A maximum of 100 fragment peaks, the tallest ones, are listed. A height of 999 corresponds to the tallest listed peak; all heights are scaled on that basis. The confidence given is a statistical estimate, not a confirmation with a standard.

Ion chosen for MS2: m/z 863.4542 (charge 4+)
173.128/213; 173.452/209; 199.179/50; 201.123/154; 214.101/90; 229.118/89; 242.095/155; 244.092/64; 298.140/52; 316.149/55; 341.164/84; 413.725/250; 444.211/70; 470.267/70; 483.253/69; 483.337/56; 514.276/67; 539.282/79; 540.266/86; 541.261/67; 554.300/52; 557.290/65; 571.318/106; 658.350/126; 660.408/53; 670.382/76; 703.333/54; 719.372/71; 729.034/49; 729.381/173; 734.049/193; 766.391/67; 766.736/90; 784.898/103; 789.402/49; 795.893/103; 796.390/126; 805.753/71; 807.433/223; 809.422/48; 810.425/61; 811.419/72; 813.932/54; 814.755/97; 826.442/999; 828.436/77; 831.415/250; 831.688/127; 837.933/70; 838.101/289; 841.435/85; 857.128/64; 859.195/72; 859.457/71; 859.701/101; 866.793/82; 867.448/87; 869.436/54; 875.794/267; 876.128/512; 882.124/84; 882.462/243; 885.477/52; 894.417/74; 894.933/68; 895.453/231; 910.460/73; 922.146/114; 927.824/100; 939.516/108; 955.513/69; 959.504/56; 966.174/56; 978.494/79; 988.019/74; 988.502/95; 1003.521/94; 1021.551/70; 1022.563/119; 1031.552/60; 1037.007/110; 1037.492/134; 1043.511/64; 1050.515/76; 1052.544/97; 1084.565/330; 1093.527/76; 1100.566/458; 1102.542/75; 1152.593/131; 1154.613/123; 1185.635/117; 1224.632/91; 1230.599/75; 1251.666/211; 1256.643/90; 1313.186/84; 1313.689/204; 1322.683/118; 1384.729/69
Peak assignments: y7 at 571.32, y8 at 658.35, y9 at 729.38, y10 at 826.44, y10++ at 413.73, y11 at 939.52, y11++ at 470.27, y14 at 1154.61, y18++ at 795.89, y19++ at 831.42, y20++ at 895.45, y24++ at 1100.57, y24+++ at 734.05, y28++ at 1322.68, y28+++ at 882.12, y29+++ at 927.82, b2 at 201.12, b3 at 316.15, b4 at 444.21, b5 at 557.29, b6 at 670.38, b7 at 807.43, b10 at 1152.59, b11 at 1251.67, b21+++ at 766.39, b24++ at 1256.64, b24+++ at 838.10, b25++ at 1313.19, b25+++ at 875.79, y7-NH3 at 554.30, y10-NH3 at 809.42, y23-NH3++ at 1043.51, y28-H2O++ at 1313.69, b3-H2O at 298.14, b5-H2O at 539.28, b5-NH3 at 540.27, b9-NH3 at 988.50, a2 at 173.13, parent-NH3++++ at 859.20, int(LD) at 229.12, int(DQ) at 244.09, y18++ isotope at 796.39, b25+++ isotope at 876.13, y28+++ isotope at 882.46
Hits:
- SLDQLLHPTFVPEALKAGEVIGSALPASPGAAAGK plus a calcium ion in place of two protons (+37.947 Da), site not determined - 0.90
Observed mass: 3449.788 Da

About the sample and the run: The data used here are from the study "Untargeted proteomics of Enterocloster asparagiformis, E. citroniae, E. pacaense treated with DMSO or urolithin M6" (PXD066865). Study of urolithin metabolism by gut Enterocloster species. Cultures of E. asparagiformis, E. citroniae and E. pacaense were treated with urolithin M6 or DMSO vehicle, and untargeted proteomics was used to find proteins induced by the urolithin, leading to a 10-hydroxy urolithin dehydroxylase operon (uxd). Protease used: trypsin. Measurements were performed with Orbitrap Fusion as the instrument.